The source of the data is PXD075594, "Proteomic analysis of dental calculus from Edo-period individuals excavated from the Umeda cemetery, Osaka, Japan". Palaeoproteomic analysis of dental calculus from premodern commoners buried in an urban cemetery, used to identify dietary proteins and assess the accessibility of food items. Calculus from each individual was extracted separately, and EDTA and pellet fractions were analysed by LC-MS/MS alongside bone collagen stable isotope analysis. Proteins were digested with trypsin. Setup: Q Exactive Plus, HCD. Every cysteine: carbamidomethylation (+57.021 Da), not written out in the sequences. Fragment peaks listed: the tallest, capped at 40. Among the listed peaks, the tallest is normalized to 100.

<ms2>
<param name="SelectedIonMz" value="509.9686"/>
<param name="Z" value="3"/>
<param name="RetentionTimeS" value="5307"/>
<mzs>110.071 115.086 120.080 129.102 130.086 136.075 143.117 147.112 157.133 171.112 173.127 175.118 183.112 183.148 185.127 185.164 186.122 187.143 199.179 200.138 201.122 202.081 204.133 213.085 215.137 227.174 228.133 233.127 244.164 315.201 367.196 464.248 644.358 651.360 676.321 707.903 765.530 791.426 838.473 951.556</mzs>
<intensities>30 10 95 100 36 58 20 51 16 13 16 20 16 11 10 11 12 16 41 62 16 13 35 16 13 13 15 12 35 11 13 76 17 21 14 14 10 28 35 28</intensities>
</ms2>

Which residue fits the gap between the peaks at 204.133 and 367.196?
A gap of 163.063 fits tyrosine (Y), residue mass 163.063.

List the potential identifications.
  ILLRVLGSPDPYGK [99%]

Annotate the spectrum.
  129.102 y(1)-H2O
  464.248 y(4)
  136.075 Imm-Y
  147.112 y(1)
  199.179 a(2)
  130.086 y(1)-NH3
  204.133 y(2)
  651.360 y(12)++
  676.321 y(6)
  707.903 y(13)++
  227.174 b(2)
  367.196 y(3)
  186.122 y(2)-H2O
  765.530 b(7)

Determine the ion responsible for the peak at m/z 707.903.
m/z 707.903 is identified as y(13)++, representing the last 13 residues (LLRVLGSPDPYGK), charge 2+.

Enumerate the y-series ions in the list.
y1, y2, y3, y4, y6, y12 and y13.

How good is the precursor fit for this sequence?
Theoretical m/z 509.9680; mass error +1.2 ppm.